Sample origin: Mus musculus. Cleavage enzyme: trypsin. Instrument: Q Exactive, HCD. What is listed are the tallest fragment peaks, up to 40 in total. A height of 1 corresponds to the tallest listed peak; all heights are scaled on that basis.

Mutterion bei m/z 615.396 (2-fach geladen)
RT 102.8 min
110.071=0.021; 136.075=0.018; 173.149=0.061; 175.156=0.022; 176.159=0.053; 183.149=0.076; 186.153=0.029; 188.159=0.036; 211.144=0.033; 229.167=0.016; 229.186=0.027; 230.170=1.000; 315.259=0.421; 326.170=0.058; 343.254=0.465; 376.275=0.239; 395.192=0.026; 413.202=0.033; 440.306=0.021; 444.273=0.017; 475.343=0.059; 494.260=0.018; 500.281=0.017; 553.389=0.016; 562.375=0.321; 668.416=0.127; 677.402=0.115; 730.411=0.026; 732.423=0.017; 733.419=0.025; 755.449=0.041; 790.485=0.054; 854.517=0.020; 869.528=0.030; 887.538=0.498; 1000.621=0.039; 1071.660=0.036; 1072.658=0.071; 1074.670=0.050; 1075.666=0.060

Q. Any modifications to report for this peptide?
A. Yes, report a TMT 6/10/11-plex tag on the N-terminus and a TMT 6/10/11-plex tag on K7.

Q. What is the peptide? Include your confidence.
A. (tmt)-LPLDSVK(tmt)
Match confidence: 99%

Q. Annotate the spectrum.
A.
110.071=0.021 [unassigned]; 136.075=0.018 [unassigned]; 173.149=0.061 [unassigned]; 175.156=0.022 [unassigned]; 176.159=0.053 [unassigned]; 183.149=0.076 [int PL-CO]; 186.153=0.029 [unassigned]; 188.159=0.036 [unassigned]; 211.144=0.033 [int PL]; 229.167=0.016 [unassigned]; 229.186=0.027 [unassigned]; 230.170=1.000 [intact tag]; 315.259=0.421 [a1+]; 326.170=0.058 [int PLD]; 343.254=0.465 [b1+]; 376.275=0.239 [y1+]; 395.192=0.026 [unassigned]; 413.202=0.033 [int PLDS]; 440.306=0.021 [b2+]; 444.273=0.017 [y6++]; 475.343=0.059 [y2+]; 494.260=0.018 [unassigned]; 500.281=0.017 [unassigned]; 553.389=0.016 [b3+]; 562.375=0.321 [y3+]; 668.416=0.127 [b4+]; 677.402=0.115 [y4+]; 730.411=0.026 [unassigned]; 732.423=0.017 [unassigned]; 733.419=0.025 [unassigned]; 755.449=0.041 [b5+]; 790.485=0.054 [y5+]; 854.517=0.020 [b6+]; 869.528=0.030 [y6-H2O+]; 887.538=0.498 [y6+]; 1000.621=0.039 [unassigned]; 1071.660=0.036 [unassigned]; 1072.658=0.071 [unassigned]; 1074.670=0.050 [unassigned]; 1075.666=0.060 [unassigned]

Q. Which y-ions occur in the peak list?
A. y1, y2, y3, y4, y5 and y6.